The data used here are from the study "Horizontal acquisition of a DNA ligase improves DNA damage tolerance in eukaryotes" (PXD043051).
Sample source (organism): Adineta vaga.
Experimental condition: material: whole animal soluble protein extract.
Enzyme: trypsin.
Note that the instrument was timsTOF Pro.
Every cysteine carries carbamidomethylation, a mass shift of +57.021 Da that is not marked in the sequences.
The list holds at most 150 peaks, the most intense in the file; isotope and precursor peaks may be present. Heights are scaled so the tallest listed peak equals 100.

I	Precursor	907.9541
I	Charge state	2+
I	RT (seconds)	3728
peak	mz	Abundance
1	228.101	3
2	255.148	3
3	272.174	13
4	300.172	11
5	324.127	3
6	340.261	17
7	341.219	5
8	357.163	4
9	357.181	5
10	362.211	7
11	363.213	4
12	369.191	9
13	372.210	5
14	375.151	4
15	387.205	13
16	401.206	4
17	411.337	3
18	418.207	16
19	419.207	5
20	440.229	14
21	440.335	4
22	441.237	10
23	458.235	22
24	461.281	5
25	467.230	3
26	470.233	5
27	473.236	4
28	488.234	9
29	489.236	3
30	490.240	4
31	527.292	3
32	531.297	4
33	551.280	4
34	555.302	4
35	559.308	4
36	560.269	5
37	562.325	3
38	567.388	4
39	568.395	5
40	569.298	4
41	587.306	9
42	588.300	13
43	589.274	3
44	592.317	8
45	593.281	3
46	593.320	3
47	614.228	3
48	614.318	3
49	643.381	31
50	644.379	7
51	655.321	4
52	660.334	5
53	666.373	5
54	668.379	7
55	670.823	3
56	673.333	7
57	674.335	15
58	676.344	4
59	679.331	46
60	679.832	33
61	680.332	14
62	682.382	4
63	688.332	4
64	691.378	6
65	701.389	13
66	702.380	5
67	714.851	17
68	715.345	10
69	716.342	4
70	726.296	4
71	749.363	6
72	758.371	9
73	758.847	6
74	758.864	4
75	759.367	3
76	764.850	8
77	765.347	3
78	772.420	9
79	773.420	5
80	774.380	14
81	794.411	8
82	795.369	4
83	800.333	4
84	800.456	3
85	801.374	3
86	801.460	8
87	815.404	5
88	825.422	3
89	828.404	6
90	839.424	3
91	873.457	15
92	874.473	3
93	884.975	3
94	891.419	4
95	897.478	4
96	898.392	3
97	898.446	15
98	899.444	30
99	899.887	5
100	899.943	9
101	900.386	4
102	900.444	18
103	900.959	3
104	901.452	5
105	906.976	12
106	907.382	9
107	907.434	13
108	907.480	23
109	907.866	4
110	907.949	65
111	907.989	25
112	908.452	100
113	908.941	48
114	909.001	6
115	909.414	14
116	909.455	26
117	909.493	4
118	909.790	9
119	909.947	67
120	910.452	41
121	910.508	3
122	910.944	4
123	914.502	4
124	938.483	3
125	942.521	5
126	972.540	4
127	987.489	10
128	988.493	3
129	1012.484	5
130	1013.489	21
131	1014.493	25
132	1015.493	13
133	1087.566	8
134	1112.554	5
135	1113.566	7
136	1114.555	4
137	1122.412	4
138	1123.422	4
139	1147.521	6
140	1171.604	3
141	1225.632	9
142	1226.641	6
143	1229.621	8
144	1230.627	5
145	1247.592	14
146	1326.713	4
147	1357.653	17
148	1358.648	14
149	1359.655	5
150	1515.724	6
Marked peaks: precursor++ isotope = 908.452, precursor++ = 907.949, y_11++ = 679.331, y_11++ isotope = 679.832, precursor-NH3++ = 899.444, b_4 = 458.235, precursor-NH3++ 2nd isotope = 900.444, y_12++ = 714.851, y_11 = 1357.653, y_3 = 418.207, y_7 = 873.457, y_11 isotope = 1358.648, b_4-H2O = 440.229, y_11++ 2nd isotope = 680.332, y_6 = 774.380, a_2 = 272.174, b_3 = 387.205, b_2 = 300.172, y_8 = 987.489, b_3-H2O = 369.191, y_13++ = 758.371, precursor-NH3++ isotope = 899.943, b_6 = 668.379, y_13-H2O++ = 749.363, y_13 = 1515.724, b_7 = 828.404, y_9 = 1147.521, y_3 isotope = 419.207, int. NEI = 357.181, y_11 2nd isotope = 1359.655, y_5 = 660.334, b_5 = 555.302, y_4 = 531.297, y_11-NH3++ = 670.823, y_8 isotope = 988.493
Interpretation: WLSAPLCNVNEINER 0.99
Mods: only the fixed ones; Intensity explained: 39%; Bond coverage: 11 of 14; Order not fixed by the main ion series: W1-L2, N13-R15